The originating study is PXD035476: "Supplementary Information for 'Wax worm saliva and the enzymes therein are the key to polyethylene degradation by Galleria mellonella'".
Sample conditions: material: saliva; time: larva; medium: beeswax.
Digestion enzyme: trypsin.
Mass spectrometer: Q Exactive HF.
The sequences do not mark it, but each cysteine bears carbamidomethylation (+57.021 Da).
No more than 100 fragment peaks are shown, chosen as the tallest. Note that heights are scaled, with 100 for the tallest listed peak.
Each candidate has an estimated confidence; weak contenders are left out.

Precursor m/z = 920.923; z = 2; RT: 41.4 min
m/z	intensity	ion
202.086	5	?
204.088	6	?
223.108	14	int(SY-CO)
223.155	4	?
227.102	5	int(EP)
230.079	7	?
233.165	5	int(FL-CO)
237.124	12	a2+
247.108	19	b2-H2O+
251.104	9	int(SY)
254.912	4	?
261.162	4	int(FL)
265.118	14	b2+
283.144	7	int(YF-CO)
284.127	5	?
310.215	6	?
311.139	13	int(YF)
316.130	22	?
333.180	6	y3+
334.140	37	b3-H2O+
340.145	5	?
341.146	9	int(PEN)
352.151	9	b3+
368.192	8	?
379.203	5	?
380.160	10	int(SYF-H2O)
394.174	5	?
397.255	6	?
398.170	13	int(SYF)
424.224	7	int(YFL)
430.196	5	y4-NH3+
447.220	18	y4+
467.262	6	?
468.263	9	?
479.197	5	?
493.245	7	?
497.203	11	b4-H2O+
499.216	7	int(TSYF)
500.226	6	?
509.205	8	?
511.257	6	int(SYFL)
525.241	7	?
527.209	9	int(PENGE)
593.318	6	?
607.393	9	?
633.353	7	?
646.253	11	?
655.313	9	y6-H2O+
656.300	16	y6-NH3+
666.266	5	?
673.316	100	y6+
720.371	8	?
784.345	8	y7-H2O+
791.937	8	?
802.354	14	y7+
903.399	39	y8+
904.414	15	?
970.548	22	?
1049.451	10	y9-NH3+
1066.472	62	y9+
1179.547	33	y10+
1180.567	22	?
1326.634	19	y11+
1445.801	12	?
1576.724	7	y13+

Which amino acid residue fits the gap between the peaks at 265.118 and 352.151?
It works out to 87.033, which fits serine (S) (residue mass 87.032).

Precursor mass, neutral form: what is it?
1839.831 Da, i.e. (m/z − 1.00728) × 2.

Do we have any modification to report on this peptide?
Negative.

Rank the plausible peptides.
YTSYFLYTEPENGEK, probability 99%

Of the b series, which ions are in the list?
b2 and b3.